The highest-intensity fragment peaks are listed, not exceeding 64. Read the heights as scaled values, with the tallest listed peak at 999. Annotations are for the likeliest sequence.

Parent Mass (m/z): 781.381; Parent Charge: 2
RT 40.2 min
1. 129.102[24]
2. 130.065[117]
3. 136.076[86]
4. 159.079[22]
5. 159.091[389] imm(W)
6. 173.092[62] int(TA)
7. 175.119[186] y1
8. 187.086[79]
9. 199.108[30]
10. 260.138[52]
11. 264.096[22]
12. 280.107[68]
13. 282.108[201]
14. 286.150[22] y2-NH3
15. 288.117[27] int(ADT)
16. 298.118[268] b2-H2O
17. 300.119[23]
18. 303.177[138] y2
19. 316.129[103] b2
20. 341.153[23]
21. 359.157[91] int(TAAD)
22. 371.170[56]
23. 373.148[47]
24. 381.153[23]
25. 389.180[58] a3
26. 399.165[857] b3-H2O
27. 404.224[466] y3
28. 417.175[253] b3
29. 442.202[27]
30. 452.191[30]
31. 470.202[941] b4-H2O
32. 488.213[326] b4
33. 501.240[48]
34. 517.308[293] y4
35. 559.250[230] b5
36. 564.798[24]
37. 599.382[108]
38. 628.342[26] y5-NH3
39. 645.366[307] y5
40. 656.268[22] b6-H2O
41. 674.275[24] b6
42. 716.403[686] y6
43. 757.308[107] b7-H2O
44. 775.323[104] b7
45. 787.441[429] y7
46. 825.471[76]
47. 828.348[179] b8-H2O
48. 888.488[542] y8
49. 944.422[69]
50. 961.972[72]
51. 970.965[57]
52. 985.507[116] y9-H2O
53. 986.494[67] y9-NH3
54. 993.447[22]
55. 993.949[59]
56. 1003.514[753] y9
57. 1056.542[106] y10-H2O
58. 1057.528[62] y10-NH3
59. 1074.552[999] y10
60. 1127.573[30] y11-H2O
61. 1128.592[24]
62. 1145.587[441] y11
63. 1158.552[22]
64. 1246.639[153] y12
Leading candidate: [Acetyl]-SWTAADTAAQITQR (high)
PTMs: acetylation on the N-terminus; Intensity explained: 87%; Backbone bonds with an ion: 12 of 13; Order taken from the database: S1-W2

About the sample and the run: The origin of the sample is Homo sapiens. Peptides were generated by digestion with trypsin. Fragmentation method: HCD.